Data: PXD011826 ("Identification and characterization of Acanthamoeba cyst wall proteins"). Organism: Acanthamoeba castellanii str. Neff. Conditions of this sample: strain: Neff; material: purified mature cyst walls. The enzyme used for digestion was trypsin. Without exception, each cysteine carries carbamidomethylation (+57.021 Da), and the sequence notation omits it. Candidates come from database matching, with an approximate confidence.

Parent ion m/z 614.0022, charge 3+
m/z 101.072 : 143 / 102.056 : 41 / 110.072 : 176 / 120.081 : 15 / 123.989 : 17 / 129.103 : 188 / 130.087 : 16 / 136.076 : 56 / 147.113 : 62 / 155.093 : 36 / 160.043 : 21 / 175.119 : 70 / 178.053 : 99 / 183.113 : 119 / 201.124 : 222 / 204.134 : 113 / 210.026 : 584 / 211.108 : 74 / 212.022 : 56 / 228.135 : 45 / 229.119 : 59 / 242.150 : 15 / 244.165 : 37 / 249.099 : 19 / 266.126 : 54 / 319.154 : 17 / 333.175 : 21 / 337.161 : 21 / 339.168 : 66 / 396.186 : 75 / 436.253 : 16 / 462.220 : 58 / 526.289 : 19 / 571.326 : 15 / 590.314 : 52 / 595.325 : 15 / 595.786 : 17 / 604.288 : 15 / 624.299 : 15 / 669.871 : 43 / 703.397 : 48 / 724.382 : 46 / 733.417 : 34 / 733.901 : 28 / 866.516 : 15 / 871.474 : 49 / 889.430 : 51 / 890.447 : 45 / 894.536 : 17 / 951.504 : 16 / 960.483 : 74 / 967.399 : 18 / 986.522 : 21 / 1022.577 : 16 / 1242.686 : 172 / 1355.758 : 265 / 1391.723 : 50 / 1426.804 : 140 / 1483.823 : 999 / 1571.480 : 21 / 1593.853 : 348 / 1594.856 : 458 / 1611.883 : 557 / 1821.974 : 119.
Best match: EVQGAITRNPALKEEGK
Assignment confidence: 0.99
Formula: C78H134N24O27 | Backbone bonds with an ion: 13 of 16 | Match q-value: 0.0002 | Protein: Uncharacterized protein (ACA1_369910, L8H0F6) | Position in protein: 122-138 | Residues whose order the peaks leave open: E1-V2, R8-N9, P10-A11
Fragment annotation: 1483.823 [y14], 1611.883 [y15], 1594.856 [y15-NH3], 1593.853 [y15-H2O], 1355.758 [y12], 201.124 [a2], 129.103 [y1-H2O], 1242.686 [y11], 101.072 [Imm-Q], 1426.804 [y13], 204.134 [y2], 396.186 [b4-H2O], 211.108 [b2-H2O], 339.168 [b3-H2O], 147.113 [y1], 229.119 [b2], 462.220 [y4], 590.314 [y5], 871.474 [y8], 703.397 [y6], 228.135 [internal VQ], 669.871 [y12-NH3++], 102.056 [a1], 733.417 [y14-H2O++], 733.901 [y14-NH3++], 333.175 [y3], 130.087 [y1-NH3], 951.504 [b9-H2O], 436.253 [y8++], 571.326 [y10++], 242.150 [internal GAI]